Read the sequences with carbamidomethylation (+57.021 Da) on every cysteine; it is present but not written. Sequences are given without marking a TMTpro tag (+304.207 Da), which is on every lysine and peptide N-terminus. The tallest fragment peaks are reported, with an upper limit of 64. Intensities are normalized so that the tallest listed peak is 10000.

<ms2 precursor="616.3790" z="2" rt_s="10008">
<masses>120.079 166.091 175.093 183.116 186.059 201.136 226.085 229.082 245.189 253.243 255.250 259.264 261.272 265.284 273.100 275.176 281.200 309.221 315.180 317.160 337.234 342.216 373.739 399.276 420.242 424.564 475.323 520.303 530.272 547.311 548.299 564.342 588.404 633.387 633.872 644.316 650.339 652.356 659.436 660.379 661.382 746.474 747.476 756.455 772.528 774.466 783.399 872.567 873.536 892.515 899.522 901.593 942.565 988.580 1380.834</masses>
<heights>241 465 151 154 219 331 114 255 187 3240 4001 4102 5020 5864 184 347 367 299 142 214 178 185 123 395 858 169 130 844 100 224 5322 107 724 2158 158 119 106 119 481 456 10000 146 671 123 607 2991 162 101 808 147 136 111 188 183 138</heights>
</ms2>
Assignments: 245.19 (y2), 420.24 (b1), 548.30 (b2), 661.38 (b3), 774.47 (b4), 873.54 (b5), 756.46 (b4-H2O), 520.30 (a2), 633.39 (a3), 746.47 (a4)
Putative IDs:
1) DQLIVNLL - very likely
Chemical formula: C50[13C]7H99N11[15N]2O16
Precursor error: -6.0 ppm
Share of listed intensity explained: 42%
Bonds covered: 6 of 7
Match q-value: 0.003
Observed mass: 1230.743 Da
Cleavage: one end was not made by the enzyme

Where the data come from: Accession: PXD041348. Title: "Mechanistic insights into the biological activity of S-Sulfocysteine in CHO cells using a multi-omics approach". organism=Cricetulus griseus. Conditions of this sample: run type: fraction series; strain: CHO-K1 GS; material: cells; extract: tryptic peptides, high pH reversed-phase fraction; fraction: fraction 2. Proteins were cut into peptides with trypsin. Mass spectrometer used: timsTOF Pro.